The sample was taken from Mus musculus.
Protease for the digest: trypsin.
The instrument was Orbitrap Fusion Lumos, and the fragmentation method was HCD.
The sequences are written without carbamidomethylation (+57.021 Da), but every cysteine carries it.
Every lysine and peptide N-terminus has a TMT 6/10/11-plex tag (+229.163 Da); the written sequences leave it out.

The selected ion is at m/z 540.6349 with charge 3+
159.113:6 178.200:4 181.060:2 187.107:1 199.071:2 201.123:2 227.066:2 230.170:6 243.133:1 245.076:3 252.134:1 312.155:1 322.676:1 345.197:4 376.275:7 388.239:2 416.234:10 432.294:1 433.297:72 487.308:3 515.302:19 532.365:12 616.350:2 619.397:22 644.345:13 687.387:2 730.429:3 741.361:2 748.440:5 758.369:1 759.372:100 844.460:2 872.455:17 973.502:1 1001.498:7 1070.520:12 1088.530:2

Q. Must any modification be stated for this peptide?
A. No.

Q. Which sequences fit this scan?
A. DAVEDLESVGK (very strong, 99%)

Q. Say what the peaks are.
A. 376.275 y1; 433.297 y2; 532.365 y3; 619.397 y4; 748.440 y5; 345.197 b1; 416.234 b2; 515.302 b3; 644.345 b4; 759.372 b5; 872.455 b6; 1001.498 b7; 1088.530 b8; 730.429 y5-H2O; 741.361 b5-H2O; 1070.520 b8-H2O; 388.239 a2; 487.308 a3; 616.350 a4; 844.460 a6; 973.502 a7; 159.113 internal-SV-CO; 187.107 internal-SV; 227.066 internal-ED-H2O; 243.133 internal-LE; 245.076 internal-ED; 230.170 whole tag

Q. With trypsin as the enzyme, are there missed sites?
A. No missed cleavages.

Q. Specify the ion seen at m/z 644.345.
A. Ion b4 is the peak at m/z 644.345: the first 4 residues (DAVE), charge 1+.

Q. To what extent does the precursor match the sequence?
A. A theoretical m/z of 540.6346 puts the error at +0.6 ppm.